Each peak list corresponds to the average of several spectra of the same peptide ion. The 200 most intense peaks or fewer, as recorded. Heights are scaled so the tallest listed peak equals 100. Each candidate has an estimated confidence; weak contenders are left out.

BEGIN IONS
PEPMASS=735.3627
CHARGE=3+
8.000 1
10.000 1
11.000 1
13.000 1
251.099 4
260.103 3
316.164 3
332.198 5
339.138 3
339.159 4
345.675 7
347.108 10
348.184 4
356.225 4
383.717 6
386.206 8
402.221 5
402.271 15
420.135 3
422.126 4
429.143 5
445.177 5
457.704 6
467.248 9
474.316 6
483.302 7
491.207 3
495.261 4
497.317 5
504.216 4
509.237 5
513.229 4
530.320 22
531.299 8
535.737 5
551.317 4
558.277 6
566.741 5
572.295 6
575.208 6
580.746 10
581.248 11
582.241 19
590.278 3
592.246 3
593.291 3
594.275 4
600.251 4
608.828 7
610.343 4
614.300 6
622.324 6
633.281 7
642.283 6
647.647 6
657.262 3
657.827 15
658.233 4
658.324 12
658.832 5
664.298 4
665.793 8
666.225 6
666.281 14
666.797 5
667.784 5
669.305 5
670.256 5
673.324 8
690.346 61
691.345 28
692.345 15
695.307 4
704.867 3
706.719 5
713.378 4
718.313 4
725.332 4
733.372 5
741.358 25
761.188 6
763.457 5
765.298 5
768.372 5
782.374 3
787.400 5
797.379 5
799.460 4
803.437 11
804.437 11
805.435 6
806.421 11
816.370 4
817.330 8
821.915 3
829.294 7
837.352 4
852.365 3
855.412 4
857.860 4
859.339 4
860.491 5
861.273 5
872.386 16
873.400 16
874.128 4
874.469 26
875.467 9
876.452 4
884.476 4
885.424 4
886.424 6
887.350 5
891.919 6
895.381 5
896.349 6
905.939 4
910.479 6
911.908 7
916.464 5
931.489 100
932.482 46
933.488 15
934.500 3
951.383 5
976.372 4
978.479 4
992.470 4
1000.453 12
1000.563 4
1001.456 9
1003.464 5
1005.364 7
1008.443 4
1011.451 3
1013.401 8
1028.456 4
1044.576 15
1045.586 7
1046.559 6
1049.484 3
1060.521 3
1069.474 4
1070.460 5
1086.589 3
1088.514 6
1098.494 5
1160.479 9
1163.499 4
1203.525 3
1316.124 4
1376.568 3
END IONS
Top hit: ALFYM(+15.99)VMQC(+57.02)LGAIC(+57.02)GAGVVK (0.98)
Molecular formula: C97H158N24O26S4; Intensity explained: 46%; Backbone bonds with an ion: 13 of 19; Protein match: Aquaporin PIP1-5 (PIP1-5, Q9AR14); Residues: 134-153; Order not shown by the fragments: A1-F3, G15-A16, G17-K20
Identified fragments:
y4	402.27
y6	530.32
y7	690.35
y7²⁺	345.68
y8	803.44
y8²⁺	402.22
y9	874.47
y10	931.49
y11	1044.58
y16²⁺	855.41
b3	332.20
b4	495.26
b5	642.28
b6	741.36
b7	872.39
b8	1000.45
b9	1160.48
y7-NH3	673.32
y12-NH3²⁺	594.28
a5	614.30
internal MQ	260.10
internal MQC(+57.02)	420.14
y7 M+1	691.35
y7 M+2	692.35
y8 M+1	804.44
y8 M+2	805.44
b7 M+1	873.40
y9 M+1	875.47
y10 M+1	932.48
y10 M+2	933.49
y10 M+3	934.50
b8 M+1	1001.46
y11 M+1	1045.59

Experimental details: Source species: Zea mays. Frag. method: CID.